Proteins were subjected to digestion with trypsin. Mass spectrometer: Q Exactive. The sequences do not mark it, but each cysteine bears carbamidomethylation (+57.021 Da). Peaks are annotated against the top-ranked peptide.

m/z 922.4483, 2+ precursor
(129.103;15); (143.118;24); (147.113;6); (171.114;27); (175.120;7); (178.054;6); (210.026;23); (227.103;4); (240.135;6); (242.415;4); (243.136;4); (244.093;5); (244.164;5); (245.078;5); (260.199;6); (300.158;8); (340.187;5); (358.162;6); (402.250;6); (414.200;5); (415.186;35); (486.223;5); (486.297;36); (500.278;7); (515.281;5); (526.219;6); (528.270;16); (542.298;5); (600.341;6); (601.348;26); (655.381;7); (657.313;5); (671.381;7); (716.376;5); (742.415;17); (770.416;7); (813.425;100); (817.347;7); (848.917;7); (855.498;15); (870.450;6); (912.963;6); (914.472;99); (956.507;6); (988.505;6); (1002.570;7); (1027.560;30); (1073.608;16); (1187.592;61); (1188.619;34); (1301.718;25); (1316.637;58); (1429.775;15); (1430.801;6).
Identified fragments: 175.120 -> y1 +R, 402.250 -> y4 +GVA, 601.348 -> y6 +QA, 716.376 -> y7 +D, 813.425 -> y8 +P, 914.472 -> y9 +T, 1027.560 -> y10 +I, 1187.592 -> y11 +C, 1316.637 -> y12 +E, 171.114 -> b2 +GI, 300.158 -> b3 +E, 415.186 -> b4 +D, 528.270 -> b5 +I, 657.313 -> b6 +E, 817.347 -> b7 +C, 143.118 -> a2, 500.278 -> a5, 243.136 -> internal-IE, 244.093 -> internal-DQ, 245.078 -> internal-ED, 358.162 -> internal-IED
Peptide: GIEDIECITPDQAGVAR, secure
Elemental formula: C76H126N22O29S | Calculated monoisotopic mass: 1842.8782 Da | Backbone bonds with an ion: 12 of 16 | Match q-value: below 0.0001 | Neutral mass: 1842.882 Da
Probable second peptide in the scan: VADQKLDAFIAANPELK/2 at m/z 922.00, with 147.113 -> y1, 260.199 -> y2, 414.200 -> b4, 486.297 -> y4, 542.298 -> b5, 600.341 -> y5, 655.381 -> b6, 671.381 -> y6, 742.415 -> y7, 770.416 -> b7, 855.498 -> y8, 1002.570 -> y9, 1073.608 -> y10, 1301.718 -> y12